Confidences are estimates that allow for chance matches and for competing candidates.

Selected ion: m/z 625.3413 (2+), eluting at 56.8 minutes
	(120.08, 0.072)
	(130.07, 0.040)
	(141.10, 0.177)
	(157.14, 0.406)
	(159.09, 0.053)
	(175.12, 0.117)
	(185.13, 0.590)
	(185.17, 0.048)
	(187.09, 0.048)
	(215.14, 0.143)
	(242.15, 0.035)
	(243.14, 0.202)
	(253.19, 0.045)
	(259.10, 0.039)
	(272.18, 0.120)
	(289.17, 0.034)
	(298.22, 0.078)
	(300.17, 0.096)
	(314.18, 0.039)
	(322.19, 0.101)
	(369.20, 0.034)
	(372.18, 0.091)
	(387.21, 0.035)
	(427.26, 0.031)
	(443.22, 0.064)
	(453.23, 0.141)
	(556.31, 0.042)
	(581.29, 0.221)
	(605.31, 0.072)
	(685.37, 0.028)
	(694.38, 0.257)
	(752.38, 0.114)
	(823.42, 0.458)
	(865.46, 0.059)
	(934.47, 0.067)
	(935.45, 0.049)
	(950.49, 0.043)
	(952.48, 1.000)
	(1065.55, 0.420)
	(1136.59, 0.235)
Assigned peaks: 175.12 = y1, 322.19 = y2, 453.23 = y3, 581.29 = y4, 694.38 = y5, 823.42 = y6, 952.48 = y7, 1065.55 = y8, 1136.59 = y9, 185.13 = b2, 298.22 = b3, 427.26 = b4, 556.31 = b5, 934.47 = y7-18, 157.14 = a2, 215.14 = internal-IE-28, 242.15 = internal-LQ, 243.14 = internal-IE, 259.10 = internal-EE, 314.18 = internal-AIE, 372.18 = internal-IEE, 443.22 = internal-AIEE, 120.08 = imm(F)
Sequence: IAIEELQMFR (0.99)
Molecular formula: C56H92N14O16S | Monoisotopic mass: 1248.6536 Da | Error: +11.5 ppm | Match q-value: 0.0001 | Protein: Uncharacterized protein (C122C_1299, A0ABP2B4V9) | Position in protein: 133-142
Further peaks fit a co-eluting peptide: LWSLFNTTNR (2+), giving 289.17 = y2, 300.17 = b2, 387.21 = b3, 605.31 = y5, 752.38 = y6, 865.46 = y7

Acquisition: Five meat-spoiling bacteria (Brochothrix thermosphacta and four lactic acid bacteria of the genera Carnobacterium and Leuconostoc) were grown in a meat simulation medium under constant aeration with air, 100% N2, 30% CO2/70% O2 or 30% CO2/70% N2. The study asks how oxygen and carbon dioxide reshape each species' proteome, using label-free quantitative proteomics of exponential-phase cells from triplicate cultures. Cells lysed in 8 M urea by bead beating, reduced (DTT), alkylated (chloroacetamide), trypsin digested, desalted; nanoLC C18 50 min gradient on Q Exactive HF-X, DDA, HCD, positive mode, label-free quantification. Conditions of this sample: material: bacterial cells; medium: meat simulation medium; time: exponential growth phase. The enzyme used for digestion was trypsin. Fragmentation: HCD; instrument: Q Exactive HF-X.